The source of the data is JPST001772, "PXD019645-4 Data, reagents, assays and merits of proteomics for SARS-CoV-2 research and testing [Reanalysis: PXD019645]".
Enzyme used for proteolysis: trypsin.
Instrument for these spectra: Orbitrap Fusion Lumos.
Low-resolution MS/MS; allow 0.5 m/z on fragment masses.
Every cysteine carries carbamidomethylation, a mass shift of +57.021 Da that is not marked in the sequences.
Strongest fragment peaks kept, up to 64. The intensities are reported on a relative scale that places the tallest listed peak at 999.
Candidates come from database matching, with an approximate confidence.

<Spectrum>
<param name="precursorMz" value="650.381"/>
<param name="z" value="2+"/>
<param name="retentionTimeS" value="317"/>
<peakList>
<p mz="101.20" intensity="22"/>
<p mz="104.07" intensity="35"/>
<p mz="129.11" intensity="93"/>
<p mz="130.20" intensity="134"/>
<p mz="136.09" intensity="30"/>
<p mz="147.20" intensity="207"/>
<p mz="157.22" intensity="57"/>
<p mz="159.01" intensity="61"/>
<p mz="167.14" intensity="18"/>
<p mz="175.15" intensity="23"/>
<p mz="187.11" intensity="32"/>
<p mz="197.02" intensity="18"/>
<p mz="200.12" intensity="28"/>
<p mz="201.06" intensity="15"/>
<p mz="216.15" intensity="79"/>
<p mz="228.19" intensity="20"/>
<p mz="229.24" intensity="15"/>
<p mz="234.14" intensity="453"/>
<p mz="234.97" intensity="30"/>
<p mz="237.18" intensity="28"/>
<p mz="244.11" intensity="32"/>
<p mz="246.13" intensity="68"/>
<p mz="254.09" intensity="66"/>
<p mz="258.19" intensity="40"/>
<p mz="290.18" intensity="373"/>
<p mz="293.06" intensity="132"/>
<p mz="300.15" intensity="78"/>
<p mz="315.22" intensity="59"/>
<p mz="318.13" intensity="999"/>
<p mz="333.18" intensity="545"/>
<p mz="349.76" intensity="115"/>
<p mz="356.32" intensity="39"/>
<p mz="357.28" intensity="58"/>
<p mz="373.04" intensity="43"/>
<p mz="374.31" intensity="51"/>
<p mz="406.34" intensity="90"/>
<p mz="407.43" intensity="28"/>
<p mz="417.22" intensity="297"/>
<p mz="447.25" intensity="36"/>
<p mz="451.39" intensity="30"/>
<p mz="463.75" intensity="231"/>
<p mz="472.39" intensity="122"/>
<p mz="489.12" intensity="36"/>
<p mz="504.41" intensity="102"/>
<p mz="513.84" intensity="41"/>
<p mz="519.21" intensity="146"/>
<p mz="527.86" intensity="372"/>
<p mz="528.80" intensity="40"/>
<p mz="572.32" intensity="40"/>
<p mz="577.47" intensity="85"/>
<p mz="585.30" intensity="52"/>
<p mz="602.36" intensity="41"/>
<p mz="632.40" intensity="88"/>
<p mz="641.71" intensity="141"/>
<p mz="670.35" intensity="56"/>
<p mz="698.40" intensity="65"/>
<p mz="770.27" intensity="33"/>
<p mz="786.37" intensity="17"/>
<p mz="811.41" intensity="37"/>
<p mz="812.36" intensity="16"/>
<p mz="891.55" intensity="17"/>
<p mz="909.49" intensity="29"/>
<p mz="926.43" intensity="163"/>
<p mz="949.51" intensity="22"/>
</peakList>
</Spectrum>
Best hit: RPPPHILDQVK, 99%
Modifications: none | Molecular formula: C59H98N18O15 | Theoretical neutral mass: 1298.7459 Da | Matched intensity: 35% | Backbone bonds with an ion: 8 of 10 | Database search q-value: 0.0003
Ions assigned: {"129.11": "a1 or y1-H2O", "147.20": "y1", "228.19": "y2-H2O", "237.18": "b2-NH3", "246.13": "y2", "254.09": "b2", "333.18": "b3-H2O", "374.31": "y3", "406.34": "b7++", "463.75": "b8++", "489.12": "y4", "527.86": "b9++", "572.32": "y10++", "577.47": "b10++", "602.36": "y5", "670.35": "a6", "811.41": "b7", "812.36": "b7 iso1", "909.49": "b8-NH3", "926.43": "b8", "949.51": "y8"}